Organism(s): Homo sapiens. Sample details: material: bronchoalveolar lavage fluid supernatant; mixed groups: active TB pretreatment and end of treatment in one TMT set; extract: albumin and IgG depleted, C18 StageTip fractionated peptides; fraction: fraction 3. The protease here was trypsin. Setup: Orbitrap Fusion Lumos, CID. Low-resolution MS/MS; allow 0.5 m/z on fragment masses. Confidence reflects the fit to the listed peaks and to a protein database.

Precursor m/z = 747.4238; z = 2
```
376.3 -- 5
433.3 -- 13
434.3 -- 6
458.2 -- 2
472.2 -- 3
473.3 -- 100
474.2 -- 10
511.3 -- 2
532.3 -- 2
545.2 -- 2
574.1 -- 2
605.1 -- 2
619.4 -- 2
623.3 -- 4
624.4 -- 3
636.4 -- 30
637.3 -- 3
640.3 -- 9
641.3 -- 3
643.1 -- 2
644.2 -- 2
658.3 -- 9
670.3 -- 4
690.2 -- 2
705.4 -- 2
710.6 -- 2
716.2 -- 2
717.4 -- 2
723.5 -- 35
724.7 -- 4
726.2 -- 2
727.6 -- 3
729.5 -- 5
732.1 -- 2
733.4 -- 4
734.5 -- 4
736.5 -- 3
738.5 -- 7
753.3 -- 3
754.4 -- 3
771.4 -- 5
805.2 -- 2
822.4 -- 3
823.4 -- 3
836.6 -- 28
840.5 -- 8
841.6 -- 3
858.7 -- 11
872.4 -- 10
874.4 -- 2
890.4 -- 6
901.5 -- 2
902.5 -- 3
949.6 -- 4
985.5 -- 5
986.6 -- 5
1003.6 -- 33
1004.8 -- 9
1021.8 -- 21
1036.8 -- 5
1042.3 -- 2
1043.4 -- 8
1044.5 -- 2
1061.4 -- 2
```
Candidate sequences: {"TNLESILSYPK(tmt)": 0.99}
Mods: a TMT 6/10/11-plex tag on K11
Intensity explained: 68%
Bonds covered: 7 of 10
Protein match: Plasma protease C1 inhibitor (SERPING1, P05155)
Residues the ladder does not order: T1-E4
Peak identities: y1 376.3; y2 473.3; y3 636.4; y4 723.5; y5 836.6; y6 949.6; y7 1036.8; b4 458.2; b5 545.2; b6 658.3; b7 771.4; b8 858.7; b9 1021.8; y3-NH3 619.4; y4-H2O 705.4; b7-NH3 754.4; b8-H2O 840.5; b9-H2O 1003.6; b6-H2O or y9++ 640.3; y2 isotope 474.2; y3 isotope 637.3; b8-H2O isotope 841.6